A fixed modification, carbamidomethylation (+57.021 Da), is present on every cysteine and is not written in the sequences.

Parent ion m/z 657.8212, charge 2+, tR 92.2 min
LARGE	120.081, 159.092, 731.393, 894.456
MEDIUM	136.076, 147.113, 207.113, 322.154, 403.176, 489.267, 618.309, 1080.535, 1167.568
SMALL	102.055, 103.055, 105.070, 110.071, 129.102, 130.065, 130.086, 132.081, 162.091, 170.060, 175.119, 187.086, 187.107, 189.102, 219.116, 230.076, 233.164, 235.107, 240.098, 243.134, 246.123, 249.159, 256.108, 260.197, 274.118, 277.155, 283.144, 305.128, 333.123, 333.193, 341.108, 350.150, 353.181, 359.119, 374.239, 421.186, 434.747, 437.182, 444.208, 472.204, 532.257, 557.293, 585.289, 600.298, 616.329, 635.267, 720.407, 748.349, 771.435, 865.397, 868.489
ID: FSWYLEDNIK (prob. 0.99)
Modifications: none
Formula: C63H87N13O18
Explained intensity: 80%
Precursor neutral mass: 1313.628 Da
Stretches of unproven order: none
Peak labels:
* 147.113 = y1
* 260.197 = y2
* 374.239 = y3
* 489.267 = y4
* 618.309 = y5
* 731.393 = y6
* 894.456 = y7
* 1080.535 = y8
* 1167.568 = y9
* 235.107 = b2
* 421.186 = b3
* 129.102 = y1-H2O
* 130.086 = y1-NH3
* 600.298 = y5-H2O
* 532.257 = y8-NH3++
* 403.176 = b3-H2O
* 207.113 = a2
* 230.076 = DN internal
* 243.134 = LE internal
* 246.123 = SW-CO internal
* 249.159 = YL-CO internal
* 256.108 = SW-H2O internal
* 274.118 = SW internal
* 277.155 = YL internal
* 322.154 = WY-CO internal
* 341.108 = EDN-H2O internal
* 350.150 = WY internal
* 359.119 = EDN internal
* 437.182 = SWY internal
* 472.204 = LEDN internal
* 102.055 = immonium E
* 120.081 = immonium F
* 136.076 = immonium Y
* 159.092 = immonium W

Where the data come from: The sample analysed here came from Homo sapiens. Plasma or serum proteins digested (trypsin) in an automatable workflow; some samples depleted and fractionated by basic reversed-phase; single-run 20 min gradient LC-MS/MS on Q Exactive instruments with label-free quantification. Recorded for this sample: extract: depleted plasma, basic reversed-phase peptide fraction; fraction: 4. Fragmentation was done with HCD.